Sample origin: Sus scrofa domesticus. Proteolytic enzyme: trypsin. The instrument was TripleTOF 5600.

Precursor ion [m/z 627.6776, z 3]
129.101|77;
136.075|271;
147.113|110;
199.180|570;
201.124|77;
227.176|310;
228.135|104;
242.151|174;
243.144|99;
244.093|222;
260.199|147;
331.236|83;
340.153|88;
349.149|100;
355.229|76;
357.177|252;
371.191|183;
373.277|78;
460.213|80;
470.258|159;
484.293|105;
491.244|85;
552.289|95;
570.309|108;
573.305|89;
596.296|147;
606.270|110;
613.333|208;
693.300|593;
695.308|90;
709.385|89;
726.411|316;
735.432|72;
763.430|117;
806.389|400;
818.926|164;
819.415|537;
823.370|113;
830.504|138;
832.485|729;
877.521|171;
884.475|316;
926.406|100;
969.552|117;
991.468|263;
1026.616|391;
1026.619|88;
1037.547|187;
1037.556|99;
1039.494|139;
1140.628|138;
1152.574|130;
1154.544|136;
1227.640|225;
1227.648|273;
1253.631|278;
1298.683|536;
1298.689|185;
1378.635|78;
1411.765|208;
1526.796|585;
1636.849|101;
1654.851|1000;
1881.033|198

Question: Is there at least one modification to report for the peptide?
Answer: No modifications to list.

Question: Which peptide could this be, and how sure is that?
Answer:
  ILQDIASGNHPFSQILK	0.99

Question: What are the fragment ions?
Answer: 147.113: y1 | 260.199: y2 | 373.277: y3 | 735.432: y6 | 832.485: y7 | 969.552: y8 | 1140.628: y10 | 1227.648: y11 | 1298.683: y12 | 1411.765: y13 | 1526.796: y14 | 1654.851: y15 | 552.289: y15^3+ | 884.475: y16^2+ | 227.176: b2 | 355.229: b3 | 470.258: b4 | 129.101: y1-H2O | 1636.849: y15-H2O | 818.926: y15-H2O^2+ | 819.415: y15-NH3^2+ | 199.180: a2 | 1881.033: prec | 242.151: internal LQ | 244.093: internal QD | 357.177: internal LQD | 573.305: internal PFSQI